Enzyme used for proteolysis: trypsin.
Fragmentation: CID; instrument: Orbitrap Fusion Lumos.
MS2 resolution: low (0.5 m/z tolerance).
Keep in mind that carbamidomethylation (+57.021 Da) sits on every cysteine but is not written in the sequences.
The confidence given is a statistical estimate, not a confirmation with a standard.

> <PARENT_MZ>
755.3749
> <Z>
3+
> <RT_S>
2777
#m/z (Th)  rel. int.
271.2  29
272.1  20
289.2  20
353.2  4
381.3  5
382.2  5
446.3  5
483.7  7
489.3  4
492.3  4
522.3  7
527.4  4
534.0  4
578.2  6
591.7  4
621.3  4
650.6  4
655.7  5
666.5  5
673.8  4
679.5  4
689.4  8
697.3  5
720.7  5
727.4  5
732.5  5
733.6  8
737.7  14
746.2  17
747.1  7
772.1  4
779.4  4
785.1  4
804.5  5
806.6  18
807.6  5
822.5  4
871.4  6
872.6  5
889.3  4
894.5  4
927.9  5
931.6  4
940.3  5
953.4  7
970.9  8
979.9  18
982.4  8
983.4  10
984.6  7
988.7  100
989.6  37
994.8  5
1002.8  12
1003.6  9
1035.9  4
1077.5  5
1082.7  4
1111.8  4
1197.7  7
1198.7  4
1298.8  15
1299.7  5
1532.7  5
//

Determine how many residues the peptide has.
20 residues.

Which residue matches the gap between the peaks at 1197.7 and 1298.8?
Observed difference: 101.1. Matching residue: threonine (T). Residue mass: 101.0.

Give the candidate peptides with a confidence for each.
* CKPGSTTPHTDFEGQVYVLK (firm)

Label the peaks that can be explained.
y7+ (806.6), y9+ (1082.7), y10+ (1197.7), y11+ (1298.8), y17++ (940.3), y18++ (988.7), b2+ (289.2), b15++ (822.5), b18++ (1002.8), b2-H2O+ (271.2), y18-H2O++ or y18-NH3++ (979.9), y7+ isotope (807.6), y10+ isotope (1198.7), y11+ isotope (1299.7)

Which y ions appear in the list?
y7, y9, y10, y11, y17 and y18.